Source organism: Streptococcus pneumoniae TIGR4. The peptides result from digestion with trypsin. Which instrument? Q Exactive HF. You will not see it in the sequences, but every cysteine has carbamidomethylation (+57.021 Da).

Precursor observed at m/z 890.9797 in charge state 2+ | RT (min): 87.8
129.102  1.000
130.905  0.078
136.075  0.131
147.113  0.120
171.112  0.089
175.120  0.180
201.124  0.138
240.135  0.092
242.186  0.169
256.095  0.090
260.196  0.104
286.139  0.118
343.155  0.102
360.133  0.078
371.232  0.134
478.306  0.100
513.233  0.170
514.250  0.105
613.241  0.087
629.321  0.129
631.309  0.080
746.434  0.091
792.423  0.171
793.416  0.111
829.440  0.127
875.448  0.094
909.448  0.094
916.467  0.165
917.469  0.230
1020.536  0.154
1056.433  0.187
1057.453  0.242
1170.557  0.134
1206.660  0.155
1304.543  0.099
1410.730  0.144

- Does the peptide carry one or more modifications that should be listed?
  No reportable modification.

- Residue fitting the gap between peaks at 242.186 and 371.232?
  Difference 129.046, in line with glutamate (E) (residue mass 129.043).

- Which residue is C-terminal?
  The residue is lysine (K).

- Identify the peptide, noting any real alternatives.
  IKEGFSVLDNAEAFLK
Conf.: 99%

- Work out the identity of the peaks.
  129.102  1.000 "y1-H2O"
130.905  0.078 "n/a"
136.075  0.131 "n/a"
147.113  0.120 "y1"
171.112  0.089 "n/a"
175.120  0.180 "n/a"
201.124  0.138 "n/a"
240.135  0.092 "n/a"
242.186  0.169 "b2"
256.095  0.090 "n/a"
260.196  0.104 "y2"
286.139  0.118 "n/a"
343.155  0.102 "n/a"
360.133  0.078 "n/a"
371.232  0.134 "b3"
478.306  0.100 "y4"
513.233  0.170 "n/a"
514.250  0.105 "n/a"
613.241  0.087 "n/a"
629.321  0.129 "n/a"
631.309  0.080 "n/a"
746.434  0.091 "n/a"
792.423  0.171 "y7"
793.416  0.111 "n/a"
829.440  0.127 "n/a"
875.448  0.094 "n/a"
909.448  0.094 "n/a"
916.467  0.165 "n/a"
917.469  0.230 "n/a"
1020.536  0.154 "y9"
1056.433  0.187 "n/a"
1057.453  0.242 "n/a"
1170.557  0.134 "n/a"
1206.660  0.155 "y11"
1304.543  0.099 "n/a"
1410.730  0.144 "y13"

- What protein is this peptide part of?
  Cd(2+)-exporting ATPase (SP_2101, A0A0H2US09), residues 55 to 70.

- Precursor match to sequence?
  m/z calculated: 890.9776. Resulting error: +2.3 ppm.